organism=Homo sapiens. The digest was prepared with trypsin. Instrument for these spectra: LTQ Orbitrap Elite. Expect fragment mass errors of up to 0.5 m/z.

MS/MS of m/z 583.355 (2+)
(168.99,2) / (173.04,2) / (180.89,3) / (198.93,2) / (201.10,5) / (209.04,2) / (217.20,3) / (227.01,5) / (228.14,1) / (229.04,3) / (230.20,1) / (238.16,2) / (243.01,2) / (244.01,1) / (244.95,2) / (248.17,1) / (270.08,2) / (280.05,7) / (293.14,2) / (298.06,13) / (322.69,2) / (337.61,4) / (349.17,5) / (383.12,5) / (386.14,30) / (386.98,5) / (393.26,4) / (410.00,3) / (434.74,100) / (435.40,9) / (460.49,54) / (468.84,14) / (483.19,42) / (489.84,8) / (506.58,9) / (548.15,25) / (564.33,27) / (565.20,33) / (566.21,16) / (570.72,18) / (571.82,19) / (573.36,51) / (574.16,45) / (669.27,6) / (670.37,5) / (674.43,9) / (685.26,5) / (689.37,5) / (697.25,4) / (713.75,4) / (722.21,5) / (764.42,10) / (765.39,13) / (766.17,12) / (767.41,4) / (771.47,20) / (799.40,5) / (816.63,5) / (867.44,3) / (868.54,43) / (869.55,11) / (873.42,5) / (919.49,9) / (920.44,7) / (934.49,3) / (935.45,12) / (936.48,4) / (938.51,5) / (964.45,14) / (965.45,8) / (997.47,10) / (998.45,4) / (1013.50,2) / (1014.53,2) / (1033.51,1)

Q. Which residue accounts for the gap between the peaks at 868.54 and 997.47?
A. Measured gap 128.93 versus residue mass 129.04: a match to glutamate (E).

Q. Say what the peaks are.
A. y_3 +IVR[Label:13C(6)] (393.26) | y_6 +PAL (674.43) | y_7 +P (771.47) | y_7^2+ (386.14) | y_8 +P (868.54) | y_8^2+ (434.74) | y_9 +E (997.47) | b_3 +APE (298.06) | a_3 (270.08) | y_8 iso1 (869.55) | y_9 iso1 (998.45)

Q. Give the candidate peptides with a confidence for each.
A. APEPPPALIVR[Label:13C(6)] (0.99)

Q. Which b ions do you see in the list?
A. b3.